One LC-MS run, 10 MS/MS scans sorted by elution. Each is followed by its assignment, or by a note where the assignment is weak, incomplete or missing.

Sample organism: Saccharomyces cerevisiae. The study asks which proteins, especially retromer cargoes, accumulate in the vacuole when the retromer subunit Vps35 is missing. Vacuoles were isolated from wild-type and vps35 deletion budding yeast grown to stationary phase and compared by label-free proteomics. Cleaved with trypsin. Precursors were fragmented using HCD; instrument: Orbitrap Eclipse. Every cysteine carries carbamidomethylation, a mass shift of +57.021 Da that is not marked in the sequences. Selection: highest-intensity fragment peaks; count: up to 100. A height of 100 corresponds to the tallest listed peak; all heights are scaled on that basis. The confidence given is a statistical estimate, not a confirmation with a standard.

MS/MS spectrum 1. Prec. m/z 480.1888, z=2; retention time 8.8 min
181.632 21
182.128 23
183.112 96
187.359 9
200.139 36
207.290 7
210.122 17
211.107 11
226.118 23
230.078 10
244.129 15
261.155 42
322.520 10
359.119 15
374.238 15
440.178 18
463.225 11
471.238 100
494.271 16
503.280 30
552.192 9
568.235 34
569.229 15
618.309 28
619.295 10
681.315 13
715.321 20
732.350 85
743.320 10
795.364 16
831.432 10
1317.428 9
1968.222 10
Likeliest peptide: unknown

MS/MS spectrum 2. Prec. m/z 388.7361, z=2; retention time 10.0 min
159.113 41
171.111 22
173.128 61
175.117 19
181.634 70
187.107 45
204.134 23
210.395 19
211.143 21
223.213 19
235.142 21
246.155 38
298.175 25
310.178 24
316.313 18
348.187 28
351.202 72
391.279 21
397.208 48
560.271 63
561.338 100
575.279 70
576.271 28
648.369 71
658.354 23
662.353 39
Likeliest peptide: KSPLFGK
Probability: 65%
Fragment ions: 187.107 is y2-17; 204.134 is y2; 298.175 is internal SPL; 351.202 is y3; 561.338 is y5; 648.369 is y6

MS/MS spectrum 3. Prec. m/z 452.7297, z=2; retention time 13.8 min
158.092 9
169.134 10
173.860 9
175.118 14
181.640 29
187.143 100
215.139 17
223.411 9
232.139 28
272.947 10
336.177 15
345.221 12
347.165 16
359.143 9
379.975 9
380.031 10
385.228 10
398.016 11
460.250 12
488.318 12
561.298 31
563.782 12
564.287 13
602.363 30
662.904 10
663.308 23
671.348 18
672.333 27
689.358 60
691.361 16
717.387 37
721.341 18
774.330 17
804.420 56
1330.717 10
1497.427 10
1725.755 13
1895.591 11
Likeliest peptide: no confident match

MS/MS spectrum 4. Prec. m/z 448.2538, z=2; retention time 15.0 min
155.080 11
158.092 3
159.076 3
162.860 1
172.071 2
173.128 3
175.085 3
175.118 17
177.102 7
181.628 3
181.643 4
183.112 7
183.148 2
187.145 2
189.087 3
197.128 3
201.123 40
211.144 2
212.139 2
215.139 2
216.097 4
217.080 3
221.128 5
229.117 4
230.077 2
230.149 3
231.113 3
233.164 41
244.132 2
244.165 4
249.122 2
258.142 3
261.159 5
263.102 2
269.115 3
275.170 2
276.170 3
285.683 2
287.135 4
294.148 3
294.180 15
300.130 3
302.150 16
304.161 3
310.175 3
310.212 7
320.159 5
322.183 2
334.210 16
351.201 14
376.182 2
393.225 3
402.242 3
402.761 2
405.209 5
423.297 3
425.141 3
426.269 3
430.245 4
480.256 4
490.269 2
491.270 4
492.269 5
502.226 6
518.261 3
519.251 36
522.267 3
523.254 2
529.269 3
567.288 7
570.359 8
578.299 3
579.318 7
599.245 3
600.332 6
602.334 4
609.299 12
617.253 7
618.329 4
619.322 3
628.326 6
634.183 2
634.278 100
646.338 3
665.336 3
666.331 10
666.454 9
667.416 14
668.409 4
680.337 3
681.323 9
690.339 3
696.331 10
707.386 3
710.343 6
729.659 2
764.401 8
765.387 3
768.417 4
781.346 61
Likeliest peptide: FLIEAFR
Probability: 55%
Fragment ions: 158.092 is y1-17; 175.118 is y1; 233.164 is a2; 261.159 is b2; 322.183 is y2; 393.225 is y3; 522.267 is y4; 618.329 is y5-17

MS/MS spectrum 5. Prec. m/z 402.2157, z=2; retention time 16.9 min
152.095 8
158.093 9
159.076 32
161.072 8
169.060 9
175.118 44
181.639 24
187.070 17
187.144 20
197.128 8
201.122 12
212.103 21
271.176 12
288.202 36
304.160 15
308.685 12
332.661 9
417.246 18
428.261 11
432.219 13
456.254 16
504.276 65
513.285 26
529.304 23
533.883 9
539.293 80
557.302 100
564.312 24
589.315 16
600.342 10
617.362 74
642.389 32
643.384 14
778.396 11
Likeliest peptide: GELSELR
Probability: 90%
Matched intensity: 39%; Organism: Saccharomyces cerevisiae
Fragment ions: 158.093 is y1-17; 159.076 is a2; 169.060 is b2-18; 175.118 is y1; 187.070 is b2; 271.176 is y2-17; 288.202 is y2; 417.246 is y3; 504.276 is y4; 600.342 is y5-17; 617.362 is y5

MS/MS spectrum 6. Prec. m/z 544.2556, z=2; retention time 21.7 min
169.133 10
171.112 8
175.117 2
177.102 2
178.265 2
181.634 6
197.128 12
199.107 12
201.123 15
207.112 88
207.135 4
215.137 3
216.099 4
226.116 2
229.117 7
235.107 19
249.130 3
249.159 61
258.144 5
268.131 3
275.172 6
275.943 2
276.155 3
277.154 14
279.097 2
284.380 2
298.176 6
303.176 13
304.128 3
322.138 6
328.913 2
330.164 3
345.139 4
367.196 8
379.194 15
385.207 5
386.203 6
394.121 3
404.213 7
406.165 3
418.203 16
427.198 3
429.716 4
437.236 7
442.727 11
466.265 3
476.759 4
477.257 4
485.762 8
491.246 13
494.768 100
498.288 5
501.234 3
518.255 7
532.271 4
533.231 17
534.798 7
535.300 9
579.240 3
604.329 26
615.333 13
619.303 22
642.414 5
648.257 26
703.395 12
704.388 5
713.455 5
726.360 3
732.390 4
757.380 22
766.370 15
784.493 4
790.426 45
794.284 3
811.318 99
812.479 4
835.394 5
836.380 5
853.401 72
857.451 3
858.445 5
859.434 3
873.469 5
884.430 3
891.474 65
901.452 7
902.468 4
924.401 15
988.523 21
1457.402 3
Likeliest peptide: no peptide assigned
Part of the spectrum fits: VPTSVLSGAEK (2+), giving 197.128 is b2; 276.155 is y2; 298.176 is b3; 385.207 is b4; 404.213 is y4; 491.246 is y5; 604.329 is y6; 703.395 is y7; 790.426 is y8; 891.474 is y9

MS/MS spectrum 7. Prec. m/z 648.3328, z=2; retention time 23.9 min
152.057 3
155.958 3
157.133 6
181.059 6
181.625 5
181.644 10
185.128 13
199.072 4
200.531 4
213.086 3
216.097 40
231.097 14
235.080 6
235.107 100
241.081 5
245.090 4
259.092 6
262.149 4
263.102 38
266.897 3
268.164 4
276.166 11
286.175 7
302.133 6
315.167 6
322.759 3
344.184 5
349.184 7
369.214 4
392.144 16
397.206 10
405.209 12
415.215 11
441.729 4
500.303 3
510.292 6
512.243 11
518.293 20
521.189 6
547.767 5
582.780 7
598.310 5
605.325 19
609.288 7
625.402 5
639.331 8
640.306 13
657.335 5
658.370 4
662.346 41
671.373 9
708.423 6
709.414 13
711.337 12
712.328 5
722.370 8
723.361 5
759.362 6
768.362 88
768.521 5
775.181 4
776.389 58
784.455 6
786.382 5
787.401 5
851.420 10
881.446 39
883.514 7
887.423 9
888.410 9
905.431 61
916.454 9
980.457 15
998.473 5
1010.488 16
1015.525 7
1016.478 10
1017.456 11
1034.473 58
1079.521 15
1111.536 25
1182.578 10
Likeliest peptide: no peptide assigned
Part of the spectrum fits: SQVEELSEM[Oxidation]VK (2+), giving 216.097 is b2; 315.167 is b3; 609.288 is y5; 722.370 is y6; 851.420 is y7; 980.457 is y8

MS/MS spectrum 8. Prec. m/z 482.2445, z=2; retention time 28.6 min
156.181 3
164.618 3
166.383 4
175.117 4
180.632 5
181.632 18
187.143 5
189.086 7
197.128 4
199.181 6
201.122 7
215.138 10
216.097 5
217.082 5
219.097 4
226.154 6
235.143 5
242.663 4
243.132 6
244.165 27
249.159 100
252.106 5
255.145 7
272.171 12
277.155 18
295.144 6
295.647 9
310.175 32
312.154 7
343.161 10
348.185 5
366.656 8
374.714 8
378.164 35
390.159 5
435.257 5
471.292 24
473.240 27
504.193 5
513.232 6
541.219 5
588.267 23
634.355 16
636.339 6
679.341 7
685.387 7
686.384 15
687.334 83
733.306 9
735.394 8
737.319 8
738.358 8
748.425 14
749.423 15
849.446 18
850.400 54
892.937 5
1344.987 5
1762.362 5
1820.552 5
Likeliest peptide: none found

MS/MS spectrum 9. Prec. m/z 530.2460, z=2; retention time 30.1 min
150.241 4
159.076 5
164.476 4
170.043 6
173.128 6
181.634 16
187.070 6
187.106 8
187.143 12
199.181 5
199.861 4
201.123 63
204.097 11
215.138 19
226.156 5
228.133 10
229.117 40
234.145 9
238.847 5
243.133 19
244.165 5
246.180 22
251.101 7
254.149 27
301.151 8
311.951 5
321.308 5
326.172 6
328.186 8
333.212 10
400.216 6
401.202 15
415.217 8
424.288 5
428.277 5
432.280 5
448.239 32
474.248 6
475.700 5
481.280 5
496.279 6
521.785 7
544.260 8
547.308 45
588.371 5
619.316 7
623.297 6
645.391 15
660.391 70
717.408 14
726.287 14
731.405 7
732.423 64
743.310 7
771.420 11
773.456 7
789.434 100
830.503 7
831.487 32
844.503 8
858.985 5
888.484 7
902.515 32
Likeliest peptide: unidentified

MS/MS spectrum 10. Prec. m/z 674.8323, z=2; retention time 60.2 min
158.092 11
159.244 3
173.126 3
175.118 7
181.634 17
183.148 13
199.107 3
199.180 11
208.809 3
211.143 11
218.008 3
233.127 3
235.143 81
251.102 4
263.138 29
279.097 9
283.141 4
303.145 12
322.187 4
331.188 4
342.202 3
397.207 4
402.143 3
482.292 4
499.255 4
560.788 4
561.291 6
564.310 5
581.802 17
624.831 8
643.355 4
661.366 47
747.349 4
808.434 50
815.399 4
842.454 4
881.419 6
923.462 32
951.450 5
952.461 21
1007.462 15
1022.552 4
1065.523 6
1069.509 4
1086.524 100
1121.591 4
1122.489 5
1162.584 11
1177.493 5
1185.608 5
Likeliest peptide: ILDPYDFYFR
Probability: 75%
Fragment ions: 158.092 is y1-17; 175.118 is y1; 199.180 is a2; 322.187 is y2; 342.202 is b3; 747.349 is y5; 1007.462 is y7; 1122.489 is y8